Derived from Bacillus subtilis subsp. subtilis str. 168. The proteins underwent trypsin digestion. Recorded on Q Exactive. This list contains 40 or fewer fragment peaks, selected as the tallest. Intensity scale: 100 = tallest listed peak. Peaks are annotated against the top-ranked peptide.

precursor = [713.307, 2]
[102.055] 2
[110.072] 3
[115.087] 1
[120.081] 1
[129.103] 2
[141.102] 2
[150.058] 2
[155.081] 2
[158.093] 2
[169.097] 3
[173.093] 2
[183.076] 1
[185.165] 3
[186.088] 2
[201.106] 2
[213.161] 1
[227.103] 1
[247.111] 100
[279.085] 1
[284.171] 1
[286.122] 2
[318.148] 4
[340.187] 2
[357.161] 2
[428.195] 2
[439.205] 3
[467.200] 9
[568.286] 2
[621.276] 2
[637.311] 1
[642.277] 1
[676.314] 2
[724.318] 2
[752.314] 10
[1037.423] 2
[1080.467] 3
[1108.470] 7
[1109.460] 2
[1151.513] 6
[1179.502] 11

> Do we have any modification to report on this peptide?
No, nothing to report.

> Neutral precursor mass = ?
Subtract 1.00728 from the m/z and multiply the result by 2: 1424.599 Da.

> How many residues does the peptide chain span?
Its length is 15 residues.

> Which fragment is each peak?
[(150.058, "y1 +M"), (247.111, "y2 +P"), (318.148, "y3 +A"), (186.088, "b2 +AN"), (467.200, "b5 +SGH"), (621.276, "b7 +PG"), (752.314, "b8 +M"), (1037.423, "b11 +PMG"), (1108.470, "b12 +A"), (1179.502, "b13 +A"), (158.093, "a2"), (439.205, "a5"), (724.318, "a8"), (1080.467, "a12"), (1151.513, "a13"), (141.102, "AP-CO internal"), (155.081, "PG internal"), (169.097, "AP internal"), (286.122, "PGM internal"), (357.161, "PMGA internal"), (428.195, "PMGAA internal"), (110.072, "imm. H")]

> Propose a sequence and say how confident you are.
- ANSGHPGMPMGAAPM (confidence 99%)

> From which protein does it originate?
Transketolase (tkt, P45694), residues 23 to 37.